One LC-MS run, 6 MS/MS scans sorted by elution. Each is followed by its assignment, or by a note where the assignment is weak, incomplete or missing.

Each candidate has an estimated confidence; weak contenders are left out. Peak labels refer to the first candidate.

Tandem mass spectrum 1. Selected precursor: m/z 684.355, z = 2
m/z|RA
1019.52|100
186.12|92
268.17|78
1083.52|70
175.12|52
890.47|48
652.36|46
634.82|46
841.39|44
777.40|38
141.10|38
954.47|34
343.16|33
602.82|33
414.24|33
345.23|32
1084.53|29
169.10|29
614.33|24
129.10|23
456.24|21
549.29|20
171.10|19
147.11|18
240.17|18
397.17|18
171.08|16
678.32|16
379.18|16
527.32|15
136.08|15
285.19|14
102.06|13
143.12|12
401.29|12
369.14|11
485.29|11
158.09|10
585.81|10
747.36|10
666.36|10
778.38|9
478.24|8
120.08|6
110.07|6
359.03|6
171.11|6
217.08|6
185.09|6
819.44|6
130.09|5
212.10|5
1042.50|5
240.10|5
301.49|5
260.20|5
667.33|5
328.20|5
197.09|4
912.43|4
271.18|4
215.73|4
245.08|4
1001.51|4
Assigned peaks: 175.12 -> y1 +R; 379.18 -> y3 +GM(+15.99); 549.29 -> y5 +AV; 678.32 -> y6 +E; 841.39 -> y7 +Y; 954.47 -> y8 +L; 1083.52 -> y9 +E; 634.82 -> y10^2 +K(+57.02); 285.19 -> b2 +VK(+57.02); 414.24 -> b3 +E; 527.32 -> b4 +L; 890.47 -> b7 +YEA; 158.09 -> y1-17; 485.29 -> y5-64; 614.33 -> y6-64; 777.40 -> y7-64; 1019.52 -> y9-64; 602.82 -> y10-64^2; 268.17 -> b2-17; 652.36 -> p-64^2; 102.06 -> immonium E; 136.08 -> immonium Y
Best match: VK(+57.02)ELYEAVGM(+15.99)R
Probability: 75%
Could also be: none

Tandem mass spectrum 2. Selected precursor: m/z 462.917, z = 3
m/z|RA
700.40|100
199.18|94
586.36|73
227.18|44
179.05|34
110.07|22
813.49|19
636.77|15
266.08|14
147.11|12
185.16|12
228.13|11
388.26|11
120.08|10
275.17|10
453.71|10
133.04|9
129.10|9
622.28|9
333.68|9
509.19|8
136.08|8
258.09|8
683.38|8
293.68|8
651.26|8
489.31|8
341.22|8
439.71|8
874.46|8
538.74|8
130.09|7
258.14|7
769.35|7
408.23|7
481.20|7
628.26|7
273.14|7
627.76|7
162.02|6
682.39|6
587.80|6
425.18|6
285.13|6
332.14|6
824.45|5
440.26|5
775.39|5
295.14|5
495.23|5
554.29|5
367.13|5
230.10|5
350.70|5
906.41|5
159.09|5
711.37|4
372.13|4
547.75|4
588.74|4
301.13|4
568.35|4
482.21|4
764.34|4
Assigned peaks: 147.11 -> y1 +K; 775.39 -> y6; 874.46 -> y7 +V; 587.80 -> y9^2 +NW; 129.10 -> y1-18; 130.09 -> y1-17; 258.14 -> y2-18; 185.16 -> a2; 159.09 -> immonium W
Best match: VLNWVK(+57.02)DQAEK
Probability: 35%
Could also be: none

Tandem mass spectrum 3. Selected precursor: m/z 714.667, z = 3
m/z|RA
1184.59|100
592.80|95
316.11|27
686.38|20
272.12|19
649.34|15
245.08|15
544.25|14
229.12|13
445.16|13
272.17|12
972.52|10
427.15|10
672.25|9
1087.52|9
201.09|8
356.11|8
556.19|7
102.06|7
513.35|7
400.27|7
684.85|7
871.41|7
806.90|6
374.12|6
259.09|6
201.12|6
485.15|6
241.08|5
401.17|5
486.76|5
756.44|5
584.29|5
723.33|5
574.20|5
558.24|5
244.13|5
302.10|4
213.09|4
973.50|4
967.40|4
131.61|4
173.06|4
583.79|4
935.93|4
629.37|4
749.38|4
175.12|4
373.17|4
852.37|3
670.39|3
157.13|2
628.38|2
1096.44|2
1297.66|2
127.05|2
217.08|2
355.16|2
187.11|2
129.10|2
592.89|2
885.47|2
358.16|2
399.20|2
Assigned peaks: no assignments
Best match: none found

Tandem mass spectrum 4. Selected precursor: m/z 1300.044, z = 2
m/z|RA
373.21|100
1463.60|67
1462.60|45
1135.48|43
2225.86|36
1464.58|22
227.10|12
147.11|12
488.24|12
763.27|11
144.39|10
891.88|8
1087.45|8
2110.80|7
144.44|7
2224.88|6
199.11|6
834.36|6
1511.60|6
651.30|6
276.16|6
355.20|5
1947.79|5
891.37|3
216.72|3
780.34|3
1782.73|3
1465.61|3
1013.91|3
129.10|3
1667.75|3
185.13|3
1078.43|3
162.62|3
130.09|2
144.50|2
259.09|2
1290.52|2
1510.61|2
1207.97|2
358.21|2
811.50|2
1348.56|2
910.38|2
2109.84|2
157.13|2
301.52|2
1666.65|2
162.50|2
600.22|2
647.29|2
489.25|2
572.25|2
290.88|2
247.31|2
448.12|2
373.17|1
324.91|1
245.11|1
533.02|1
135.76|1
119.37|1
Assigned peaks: 147.11 -> y1 +K; 276.16 -> y2 +E; 373.21 -> y3 +P; 488.24 -> y4 +D; 651.30 -> y5 +Y; 780.34 -> y6 +E; 1135.48 -> y9 +PEE; 1510.61 -> y12 +PYD; 891.37 -> y14^2 +DR; 185.13 -> b2 +AI; 572.25 -> b5 +EEE; 1087.45 -> b9; 1462.60 -> b12 +PYD; 2109.84 -> b17; 2224.88 -> b18 +D; 129.10 -> y1-18; 130.09 -> y1-17; 355.20 -> y3-18; 157.13 -> a2; 1290.52 -> p-17^2; 199.11 -> internal PE-28; 227.10 -> internal PE; 259.09 -> internal EE; 763.27 -> internal PEEEYD; 1463.60 -> b12 M+1
Best match: AIEEEEDDRPYDPEEEYDPEK at M+2
Probability: 99%
Could also be: none
Modifications: none
Cleavages seen: 11 of 20
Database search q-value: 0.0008

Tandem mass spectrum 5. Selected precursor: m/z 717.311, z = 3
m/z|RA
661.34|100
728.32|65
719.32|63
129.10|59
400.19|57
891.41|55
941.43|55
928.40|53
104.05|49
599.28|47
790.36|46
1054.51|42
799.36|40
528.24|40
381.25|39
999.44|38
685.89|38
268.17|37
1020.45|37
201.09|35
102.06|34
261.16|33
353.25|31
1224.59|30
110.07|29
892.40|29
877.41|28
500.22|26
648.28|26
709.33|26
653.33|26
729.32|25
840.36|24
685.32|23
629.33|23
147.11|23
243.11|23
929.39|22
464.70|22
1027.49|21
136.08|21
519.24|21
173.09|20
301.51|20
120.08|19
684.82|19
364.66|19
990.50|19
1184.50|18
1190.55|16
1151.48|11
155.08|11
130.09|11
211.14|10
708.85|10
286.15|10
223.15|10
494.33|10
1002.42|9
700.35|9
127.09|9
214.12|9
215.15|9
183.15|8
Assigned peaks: 147.11 -> y1 +K; 261.16 -> y2 +N; 519.24 -> y4 +EE; 648.28 -> y5 +E; 719.32 -> y6 +A; 790.36 -> y7 +A; 891.41 -> y8 +T; 1020.45 -> y9 +E; 1151.48 -> y10 +M; 214.12 -> b3 +VGG; 528.24 -> b5 +E(+57.02)Q; 599.28 -> b6 +A; 728.32 -> b7 +E; 799.36 -> b8 +A; 928.40 -> b9 +E; 999.44 -> b10 +A; 130.09 -> y1-17; 1002.42 -> y9-18; 129.10 -> a2; 102.06 -> immonium E; 104.05 -> immonium M
Best match: VGGE(+57.02)QAEAEAMETAAEEENK
Probability: 35%
Could also be: (+57.02)-VGGEQAEAEAMETAAEEENK - 30%
Too few site-determining ions to place the modification firmly.

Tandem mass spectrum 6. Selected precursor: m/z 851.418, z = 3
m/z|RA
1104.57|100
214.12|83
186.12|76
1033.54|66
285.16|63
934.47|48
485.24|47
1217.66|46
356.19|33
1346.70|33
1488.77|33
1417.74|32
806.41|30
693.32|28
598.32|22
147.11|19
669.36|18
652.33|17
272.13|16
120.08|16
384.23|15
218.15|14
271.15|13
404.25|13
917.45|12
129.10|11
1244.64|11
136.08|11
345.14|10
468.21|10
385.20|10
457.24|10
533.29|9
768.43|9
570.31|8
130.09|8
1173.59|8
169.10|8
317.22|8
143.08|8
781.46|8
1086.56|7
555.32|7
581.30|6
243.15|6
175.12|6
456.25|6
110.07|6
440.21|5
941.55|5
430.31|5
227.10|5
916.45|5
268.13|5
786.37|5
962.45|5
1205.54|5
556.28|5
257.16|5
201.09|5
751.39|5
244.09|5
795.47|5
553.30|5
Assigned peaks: 147.11 -> y1 +K; 317.22 -> y3 +GI; 430.31 -> y4 +L; 795.47 -> y7 +HID; 129.10 -> y1-18; 130.09 -> y1-17; 227.10 -> b2-17; 110.07 -> immonium H; 120.08 -> immonium F
Best match: KN(+0.98)NFSDTGNFGFGIQEHIDLGIK
Probability: 40%
Could also be: KNN(+0.98)FSDTGNFGFGIQEHIDLGIK - 5%
Too few site-determining ions to place the modification firmly.

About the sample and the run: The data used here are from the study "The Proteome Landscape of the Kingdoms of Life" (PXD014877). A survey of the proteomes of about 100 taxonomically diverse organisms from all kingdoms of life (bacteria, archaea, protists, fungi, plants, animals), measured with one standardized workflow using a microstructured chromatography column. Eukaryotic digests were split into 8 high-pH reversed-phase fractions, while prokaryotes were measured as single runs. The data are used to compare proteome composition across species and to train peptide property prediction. Sample conditions: organism: Gallus gallus; fraction: high-pH fraction 7. The protein sample was treated with trypsin for digestion. Which instrument and fragmentation? Q Exactive and HCD.